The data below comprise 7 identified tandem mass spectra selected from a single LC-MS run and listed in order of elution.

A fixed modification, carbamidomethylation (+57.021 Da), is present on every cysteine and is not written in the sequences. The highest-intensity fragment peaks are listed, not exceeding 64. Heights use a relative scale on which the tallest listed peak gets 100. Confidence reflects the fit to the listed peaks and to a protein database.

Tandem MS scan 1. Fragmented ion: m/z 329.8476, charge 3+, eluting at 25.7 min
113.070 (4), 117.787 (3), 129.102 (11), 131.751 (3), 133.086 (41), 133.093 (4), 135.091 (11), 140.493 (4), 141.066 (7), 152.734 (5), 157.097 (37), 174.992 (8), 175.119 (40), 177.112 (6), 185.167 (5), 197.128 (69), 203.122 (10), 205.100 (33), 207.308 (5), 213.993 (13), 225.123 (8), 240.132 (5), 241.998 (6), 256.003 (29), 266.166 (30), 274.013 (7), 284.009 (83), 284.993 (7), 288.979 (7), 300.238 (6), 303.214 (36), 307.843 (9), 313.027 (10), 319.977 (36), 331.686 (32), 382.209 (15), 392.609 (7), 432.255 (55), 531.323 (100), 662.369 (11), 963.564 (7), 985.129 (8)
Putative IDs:
1. (pyro)-QLTMVEKR	very high
Mods: cyclisation to pyroglutamate on the N-terminus | Share of listed intensity explained: 48% | Protein: Rab proteins geranylgeranyltransferase component A 1 (CHM, P24386) | Residues: 286-293
Assigned peaks: 531.323 is y4 | 197.128 is a2 | 432.255 is y3 | 175.119 is y1 | 303.214 is y2 | 331.686 is y5++ | 266.166 is y4++ | 382.209 is y6++ | 662.369 is y5 | 225.123 is b2

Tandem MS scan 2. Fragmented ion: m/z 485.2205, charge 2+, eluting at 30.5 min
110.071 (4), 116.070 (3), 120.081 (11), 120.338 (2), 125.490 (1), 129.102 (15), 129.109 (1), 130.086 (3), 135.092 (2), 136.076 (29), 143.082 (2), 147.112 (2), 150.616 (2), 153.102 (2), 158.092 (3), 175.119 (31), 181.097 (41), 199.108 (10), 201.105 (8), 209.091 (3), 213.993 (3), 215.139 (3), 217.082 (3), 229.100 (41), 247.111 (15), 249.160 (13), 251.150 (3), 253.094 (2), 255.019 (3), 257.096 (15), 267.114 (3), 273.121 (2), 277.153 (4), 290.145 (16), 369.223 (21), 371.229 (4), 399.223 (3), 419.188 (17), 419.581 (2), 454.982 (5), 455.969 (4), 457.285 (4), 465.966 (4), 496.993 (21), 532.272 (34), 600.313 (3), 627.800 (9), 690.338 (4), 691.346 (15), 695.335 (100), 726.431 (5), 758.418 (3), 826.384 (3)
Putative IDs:
1. (ac)-TMYLEDR	very high
Mods: acetylation on the N-terminus | Share of listed intensity explained: 50%
Assigned peaks: 695.335 is y5 | 532.272 is y4 | 175.119 is y1 | 136.076 is imm. Y | 419.188 is y3 | 290.145 is y2 | 257.096 is b2-H2O | 247.111 is a2 | 249.160 is int YL-CO | 277.153 is int YL | 116.070 is a1 | 158.092 is y1-NH3 | 273.121 is y2-NH3

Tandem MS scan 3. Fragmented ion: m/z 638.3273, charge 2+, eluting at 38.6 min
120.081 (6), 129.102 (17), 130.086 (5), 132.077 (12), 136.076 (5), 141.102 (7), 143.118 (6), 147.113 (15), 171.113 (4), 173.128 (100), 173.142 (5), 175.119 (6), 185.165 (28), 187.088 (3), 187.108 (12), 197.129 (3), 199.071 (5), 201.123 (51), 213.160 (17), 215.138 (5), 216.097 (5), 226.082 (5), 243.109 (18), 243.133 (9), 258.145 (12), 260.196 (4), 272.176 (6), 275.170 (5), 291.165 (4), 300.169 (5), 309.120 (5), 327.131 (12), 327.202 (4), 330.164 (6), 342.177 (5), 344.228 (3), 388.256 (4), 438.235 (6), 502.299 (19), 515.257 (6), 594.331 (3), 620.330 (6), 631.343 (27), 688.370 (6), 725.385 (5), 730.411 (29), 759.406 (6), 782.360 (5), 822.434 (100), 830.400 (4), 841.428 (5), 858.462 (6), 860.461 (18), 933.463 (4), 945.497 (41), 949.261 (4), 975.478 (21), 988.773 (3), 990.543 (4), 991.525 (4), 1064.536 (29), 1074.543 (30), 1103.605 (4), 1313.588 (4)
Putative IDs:
1. SLESQVENLQK at M+1	high
Mods: none | Share of listed intensity explained: 48% | Protein: Nucleoprotein TPR (TPR, P12270) | Residues: 1492-1502
Assigned peaks: 173.128 is a2 | 201.123 is b2 | 945.497 is y8 | 1074.543 is y9 | 730.411 is y6 | 631.343 is y5 | 502.299 is y4 | 129.102 is y1-H2O | 147.113 is y1 | 258.145 is y2-NH3 | 243.133 is int LE | 858.462 is y7 | 330.164 is b3 | 130.086 is y1-NH3 | 275.170 is y2 | 841.428 is y7-NH3 | 215.138 is int LE-CO | 216.097 is int SQ | 388.256 is y3

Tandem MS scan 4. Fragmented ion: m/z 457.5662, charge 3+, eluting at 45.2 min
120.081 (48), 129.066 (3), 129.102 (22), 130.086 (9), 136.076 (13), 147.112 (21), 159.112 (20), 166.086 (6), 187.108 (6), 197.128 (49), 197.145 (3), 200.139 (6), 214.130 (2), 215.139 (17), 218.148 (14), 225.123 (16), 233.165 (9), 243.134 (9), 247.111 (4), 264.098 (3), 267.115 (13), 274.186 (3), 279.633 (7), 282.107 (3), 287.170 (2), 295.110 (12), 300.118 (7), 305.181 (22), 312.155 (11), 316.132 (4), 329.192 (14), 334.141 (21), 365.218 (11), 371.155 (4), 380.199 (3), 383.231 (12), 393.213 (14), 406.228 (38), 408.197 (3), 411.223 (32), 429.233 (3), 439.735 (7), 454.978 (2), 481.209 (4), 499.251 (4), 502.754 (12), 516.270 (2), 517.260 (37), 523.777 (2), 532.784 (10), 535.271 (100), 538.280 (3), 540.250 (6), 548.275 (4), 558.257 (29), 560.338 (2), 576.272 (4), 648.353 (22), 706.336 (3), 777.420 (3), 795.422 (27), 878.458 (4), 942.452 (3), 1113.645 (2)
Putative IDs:
1. ELSVM(ox)FIETSAK	very high
Mods: oxidation on M5 | Share of listed intensity explained: 72% | Protein: Ras-related protein Rab-6B (RAB6B, Q9NRW1) | Residues: 147-158
Assigned peaks: 535.271 is y5 | 120.081 is imm. F | 406.228 is y4 | 517.260 is y5-H2O | 411.223 is b4-H2O | 558.257 is b5-H2O | 795.422 is y7 | 129.102 is y1-H2O | 648.353 is y6 | 305.181 is y3 | 147.112 is y1 | 334.141 is int SVM(ox) | 159.112 is int SV-CO | 215.139 is a2 | 225.123 is b2-H2O | 218.148 is y2 | 267.115 is int M(ox)F-CO | 295.110 is int M(ox)F | 312.155 is b3-H2O | 130.086 is y1-NH3 | 243.134 is b2 | 187.108 is int SV | 200.139 is y2-H2O | 576.272 is b5 | 481.209 is int SVM(ox)F | 247.111 is int VM(ox) | 548.275 is a5 | 878.458 is y8-CH4SO | 316.132 is int SVM(ox)-H2O | 942.452 is y8 | 429.233 is b4 | 408.197 is int M(ox)FI | 287.170 is y3-H2O

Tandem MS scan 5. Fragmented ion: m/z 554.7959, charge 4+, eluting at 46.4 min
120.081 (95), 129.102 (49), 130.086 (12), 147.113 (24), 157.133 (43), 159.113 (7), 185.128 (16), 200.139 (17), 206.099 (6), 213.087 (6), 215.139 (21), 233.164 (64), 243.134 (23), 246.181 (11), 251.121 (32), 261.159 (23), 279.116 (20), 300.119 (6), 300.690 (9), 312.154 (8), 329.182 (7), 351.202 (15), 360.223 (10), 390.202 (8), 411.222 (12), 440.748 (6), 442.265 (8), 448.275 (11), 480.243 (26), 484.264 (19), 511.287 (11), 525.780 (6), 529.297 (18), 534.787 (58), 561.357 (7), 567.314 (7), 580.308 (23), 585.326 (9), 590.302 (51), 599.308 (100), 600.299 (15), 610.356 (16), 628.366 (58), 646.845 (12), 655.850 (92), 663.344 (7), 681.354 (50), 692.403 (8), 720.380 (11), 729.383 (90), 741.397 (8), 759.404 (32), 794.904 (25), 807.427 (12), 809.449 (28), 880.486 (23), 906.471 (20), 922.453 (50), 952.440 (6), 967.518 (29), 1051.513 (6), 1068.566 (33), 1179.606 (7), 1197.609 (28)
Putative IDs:
1. AKELSVMFIETSAKTGYNVK	very high
Mods: none | Share of listed intensity explained: 82% | Protein: Ras-related protein Rab-6B (RAB6B, Q9NRW1) | Residues: 145-164
Assigned peaks: 599.308 is y11++ | 120.081 is imm. F | 655.850 is y12++ | 729.383 is y13++ | 233.164 is int FI-CO | 628.366 is b6 | 534.787 is y10++ | 590.302 is y11-H2O++ | 681.354 is y6 | 129.102 is y1-H2O | 1068.566 is y10 | 759.404 is b7 | 251.121 is int MF-CO | 967.518 is y9 | 1197.609 is y11 | 809.449 is y7 | 794.904 is y14++ | 147.113 is y1 | 580.308 is y5 | 243.134 is int EL | 880.486 is y8 | 261.159 is int FI | 215.139 is int EL-CO | 279.116 is int MF | 906.471 is b8 | 484.264 is y9++ | 529.297 is b5 | 200.139 is b2 | 610.356 is b6-H2O | 646.845 is y12-H2O++ | 130.086 is y1-NH3 | 246.181 is y2 | 511.287 is b5-H2O | 720.380 is y13-H2O++ | 360.223 is y3 | 390.202 is int FIE | 741.397 is b7-H2O | 442.265 is b4 | 312.154 is b3-NH3 | 1179.606 is y11-H2O | 329.182 is b3 | 663.344 is y6-H2O | 525.780 is y10-H2O++ | 440.748 is y8++

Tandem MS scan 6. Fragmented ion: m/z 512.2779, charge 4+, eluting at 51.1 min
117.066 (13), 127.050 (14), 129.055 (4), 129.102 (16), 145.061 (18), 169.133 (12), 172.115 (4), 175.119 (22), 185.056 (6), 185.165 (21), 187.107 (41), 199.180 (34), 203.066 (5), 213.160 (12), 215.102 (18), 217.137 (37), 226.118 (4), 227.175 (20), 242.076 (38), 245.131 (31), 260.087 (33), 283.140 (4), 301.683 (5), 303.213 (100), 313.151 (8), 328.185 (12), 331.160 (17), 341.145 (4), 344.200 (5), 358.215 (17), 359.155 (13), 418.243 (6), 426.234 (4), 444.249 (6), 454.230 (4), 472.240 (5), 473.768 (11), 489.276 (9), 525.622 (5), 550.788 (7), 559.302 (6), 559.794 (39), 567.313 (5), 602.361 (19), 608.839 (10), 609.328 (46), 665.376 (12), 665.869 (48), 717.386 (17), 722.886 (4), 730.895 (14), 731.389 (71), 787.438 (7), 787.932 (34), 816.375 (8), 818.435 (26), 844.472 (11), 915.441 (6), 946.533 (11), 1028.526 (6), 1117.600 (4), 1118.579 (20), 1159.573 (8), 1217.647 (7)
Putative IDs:
1. GSDVIIMLVGN(deam)KTDLADKR	very high
Mods: deamidation on N11 | Share of listed intensity explained: 87%
Assigned peaks: 303.213 is y2 | 731.389 is y13++ | 665.869 is y12++ | 609.328 is y11++ | 187.107 is int DV-CO | 559.794 is y10++ | 242.076 is b3-H2O | 217.137 is int IM-CO | 787.932 is y14++ | 199.180 is int II-CO | 260.087 is b3 | 245.131 is int IM | 818.435 is y7 | 175.119 is y1 | 185.165 is int VI-CO | 1118.579 is y10 | 227.175 is int II | 602.361 is y5 | 215.102 is int DV | 145.061 is b2 | 717.386 is y6 | 358.215 is int IIM | 331.160 is a4 | 127.050 is b2-H2O | 117.066 is a2 | 359.155 is b4 | 328.185 is int DVI | 213.160 is int VI | 473.768 is y8++ | 844.472 is y15++ | 946.533 is y8 | 489.276 is y4 | 1217.647 is y11 | 550.788 is y10-H2O++ | 418.243 is y3 | 185.056 is int SD-H2O | 444.249 is y12+++ | 301.683 is y5++ | 344.200 is int MLV | 203.066 is int SD | 567.313 is b6-H2O | 472.240 is b5 | 525.622 is y14+++ | 454.230 is b5-H2O | 341.145 is b4-H2O

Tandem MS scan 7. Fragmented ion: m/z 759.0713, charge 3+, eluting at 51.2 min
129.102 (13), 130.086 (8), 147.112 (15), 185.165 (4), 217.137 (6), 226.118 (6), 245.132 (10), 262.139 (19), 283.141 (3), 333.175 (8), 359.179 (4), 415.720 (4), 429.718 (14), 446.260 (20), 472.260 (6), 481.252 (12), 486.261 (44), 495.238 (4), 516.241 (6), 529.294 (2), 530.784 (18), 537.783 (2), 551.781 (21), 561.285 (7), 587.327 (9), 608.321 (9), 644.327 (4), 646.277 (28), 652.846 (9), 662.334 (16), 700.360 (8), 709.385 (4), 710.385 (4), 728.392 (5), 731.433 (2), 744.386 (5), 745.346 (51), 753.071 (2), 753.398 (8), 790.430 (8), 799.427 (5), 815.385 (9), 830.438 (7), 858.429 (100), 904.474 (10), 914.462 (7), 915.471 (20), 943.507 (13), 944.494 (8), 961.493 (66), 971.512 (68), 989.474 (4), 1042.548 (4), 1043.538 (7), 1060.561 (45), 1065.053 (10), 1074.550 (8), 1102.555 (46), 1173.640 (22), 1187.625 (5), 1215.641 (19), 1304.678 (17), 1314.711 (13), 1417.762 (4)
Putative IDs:
1. TERGSDVIIMLVGNKTDLADK	very high
Mods: none | Share of listed intensity explained: 87%
Assigned peaks: 858.429 is b8 | 971.512 is b9 | 961.493 is y9 | 745.346 is b7 | 1102.555 is b10 | 1060.561 is y10 | 486.261 is b9++ | 646.277 is b6 | 1173.640 is y11 | 551.781 is b10++ | 446.260 is y4 | 915.471 is b17++ | 262.139 is y2 | 1215.641 is b11 | 530.784 is y10++ | 1304.678 is y12 | 662.334 is y6 | 147.112 is y1 | 429.718 is b8++ | 1314.711 is b12 | 129.102 is y1-H2O | 481.252 is y9++ | 904.474 is y8 | 1065.053 is b20++ | 245.132 is int IM | 587.327 is y11++ | 608.321 is b11++ | 652.846 is y12++ | 753.398 is precursor-NH3+++ | 333.175 is y3 | 130.086 is y1-NH3 | 790.430 is y7 | 830.438 is a8 | 1043.538 is y10-NH3 | 561.285 is y5 | 217.137 is int IM-CO | 644.327 is y6-H2O | 1042.548 is y10-H2O | 709.385 is y13++ | 1417.762 is y13 | 753.071 is precursor-H2O+++

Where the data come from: The sample was prepared from Homo sapiens. Proteolysis was carried out with trypsin. Spectra were acquired by HCD fragmentation.